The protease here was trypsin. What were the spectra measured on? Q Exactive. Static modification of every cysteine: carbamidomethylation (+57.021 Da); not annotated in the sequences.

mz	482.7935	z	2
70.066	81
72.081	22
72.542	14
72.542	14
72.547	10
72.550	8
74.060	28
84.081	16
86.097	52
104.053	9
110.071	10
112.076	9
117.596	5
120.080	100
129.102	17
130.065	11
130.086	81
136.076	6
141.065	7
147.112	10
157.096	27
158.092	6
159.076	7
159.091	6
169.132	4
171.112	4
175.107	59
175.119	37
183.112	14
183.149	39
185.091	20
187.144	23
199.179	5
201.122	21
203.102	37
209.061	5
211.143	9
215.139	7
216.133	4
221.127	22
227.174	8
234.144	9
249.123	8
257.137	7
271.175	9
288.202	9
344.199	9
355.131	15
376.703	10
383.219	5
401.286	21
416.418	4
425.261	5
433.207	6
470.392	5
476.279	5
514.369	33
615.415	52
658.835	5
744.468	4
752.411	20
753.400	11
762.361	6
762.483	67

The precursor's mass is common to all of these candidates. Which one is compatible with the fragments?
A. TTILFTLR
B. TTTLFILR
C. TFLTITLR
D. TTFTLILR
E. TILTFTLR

D; TTFTLILR. The b and y ions that match come to 4 for A, 5 for B, 3 for C, 7 for D and 3 for E.

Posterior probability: 99%
Annotated peaks: 74.06 a1; 86.10 immonium L/I; 120.08 immonium F; 158.09 y1-17; 175.11 a2; 175.12 y1; 185.09 b2-18; 187.14 internal-TL-28; 199.18 internal-LI-28; 203.10 b2; 215.14 internal-TL; 221.13 internal-TF-28; 227.17 internal-LI; 249.12 internal-TF; 271.18 y2-17; 288.20 y2; 401.29 y3; 433.21 b4-18; 514.37 y4; 615.42 y5; 744.47 y6-18; 762.48 y6